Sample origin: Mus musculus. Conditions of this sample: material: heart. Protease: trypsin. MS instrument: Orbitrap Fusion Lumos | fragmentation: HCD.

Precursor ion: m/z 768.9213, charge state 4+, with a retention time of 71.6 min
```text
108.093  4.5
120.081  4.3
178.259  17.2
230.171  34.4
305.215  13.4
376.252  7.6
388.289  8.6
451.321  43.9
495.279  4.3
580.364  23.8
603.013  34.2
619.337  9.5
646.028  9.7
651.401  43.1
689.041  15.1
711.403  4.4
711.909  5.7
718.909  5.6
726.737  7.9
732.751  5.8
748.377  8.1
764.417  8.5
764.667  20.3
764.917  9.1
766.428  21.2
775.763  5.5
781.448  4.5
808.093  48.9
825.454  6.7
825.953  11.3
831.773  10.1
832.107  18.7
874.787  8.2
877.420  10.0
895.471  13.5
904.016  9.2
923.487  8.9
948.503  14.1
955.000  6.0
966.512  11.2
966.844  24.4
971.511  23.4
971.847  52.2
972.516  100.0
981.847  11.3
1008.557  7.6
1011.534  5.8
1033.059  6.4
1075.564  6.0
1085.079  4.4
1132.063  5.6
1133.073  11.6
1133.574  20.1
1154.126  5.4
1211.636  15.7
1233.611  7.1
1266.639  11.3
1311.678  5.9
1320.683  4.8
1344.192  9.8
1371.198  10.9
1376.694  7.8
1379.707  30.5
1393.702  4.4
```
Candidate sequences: {"[TMTpro]-ANEEELK[TMTpro]RLDEELEDAEK[TMTpro]": "high"}
PTMs: a TMTpro tag on the N-terminus, a TMTpro tag on K7 and a TMTpro tag on K18
Chemical formula: C113[13C]21H221N27[15N]6O47
Intensity explained: 49%
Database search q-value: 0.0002
Source protein: 26S proteasome non-ATPase regulatory subunit 6 (Psmd6, Q99JI4)
Protein's organism: Mus musculus
Fragment matches:
y(1) 451.321
y(2) 580.364
y(3) 651.401
y(4) 766.428
y(5) 895.471
y(6) 1008.557
y(8) 1266.639
y(13)+++ 732.751
y(14)+++ 775.763
b(1) 376.252
b(3) 619.337
b(4) 748.377
b(5) 877.420
b(7)++ 711.909
b(10)++ 904.016
b(10)+++ 603.013
b(11)+++ 646.028
b(12)++ 1033.059
b(12)+++ 689.041
b(13)+++ 726.737
b(14)++ 1154.126
b(15)++ 1211.636
b(15)+++ 808.093
b(16)+++ 831.773
b(17)++ 1311.678
b(17)+++ 874.787
b(8)-NH3++ 781.448
precursor-H2O++++ 764.417
precursor-NH3++++ 764.667
cleaved tag 305.215
precursor-NH3++++ isotope 764.917
b(16)+++ isotope 832.107